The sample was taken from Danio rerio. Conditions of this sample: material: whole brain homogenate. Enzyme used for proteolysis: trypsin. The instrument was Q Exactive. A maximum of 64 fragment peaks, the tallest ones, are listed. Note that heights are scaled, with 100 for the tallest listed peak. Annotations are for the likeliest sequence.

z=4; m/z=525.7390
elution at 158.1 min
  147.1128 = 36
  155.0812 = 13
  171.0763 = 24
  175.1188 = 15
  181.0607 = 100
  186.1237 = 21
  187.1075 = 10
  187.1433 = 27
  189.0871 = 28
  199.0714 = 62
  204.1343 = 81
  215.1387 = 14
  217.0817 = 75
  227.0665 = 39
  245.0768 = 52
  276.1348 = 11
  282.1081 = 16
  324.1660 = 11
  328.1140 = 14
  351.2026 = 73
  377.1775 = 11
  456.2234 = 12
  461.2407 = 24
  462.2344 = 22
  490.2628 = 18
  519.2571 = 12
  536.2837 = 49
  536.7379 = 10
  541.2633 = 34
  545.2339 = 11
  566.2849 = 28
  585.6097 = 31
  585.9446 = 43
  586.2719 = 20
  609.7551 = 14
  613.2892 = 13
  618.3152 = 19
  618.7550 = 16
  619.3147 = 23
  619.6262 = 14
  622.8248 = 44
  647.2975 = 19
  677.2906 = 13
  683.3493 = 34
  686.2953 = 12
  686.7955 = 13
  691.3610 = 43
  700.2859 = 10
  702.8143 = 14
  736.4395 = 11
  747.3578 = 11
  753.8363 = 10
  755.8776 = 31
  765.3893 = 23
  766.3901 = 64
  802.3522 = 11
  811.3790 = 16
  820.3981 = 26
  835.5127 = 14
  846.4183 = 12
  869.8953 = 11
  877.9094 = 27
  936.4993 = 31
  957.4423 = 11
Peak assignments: 147.1128 y1 +K | 204.1343 y2 +G | 351.2026 y3 +F | 536.2837 y5 +GQ | 683.3493 y6 +F | 846.4183 y7 +Y | 566.2849 y9++ +RE | 622.8248 y10++ +L | 691.3610 y11++ +H | 461.2407 y11+++ | 755.8776 y12++ +E | 820.3981 y13++ +E | 877.9094 y14++ +D | 585.6097 y14+++ | 245.0768 b2 +ED | 186.1237 y2-H2O | 187.1075 y2-NH3 | 462.2344 y4-NH3 | 519.2571 y5-NH3 | 957.4423 y8-H2O | 747.3578 y12-NH3++ | 227.0665 b2-H2O | 328.1140 b3-H2O | 618.7550 b10-H2O++ | 700.2859 b11-H2O++ | 217.0817 a2 | 276.1348 internal-QF | 585.9446 y14+++ 13C
ID: EDTDEEHLREYFGQFGK, probability 0.99
Monoisotopic mass: 2098.9232 Da; Explained intensity: 53%; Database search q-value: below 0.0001; Protein: Heterogeneous nuclear ribonucleoprotein A1a isoform X1 (hnrnpa1a, A0A8M9QHJ0); Protein positions: 138-154; Measured neutral mass: 2098.927 Da; Residues whose order the peaks leave open: E1-D2, R9-E10, G13-Q14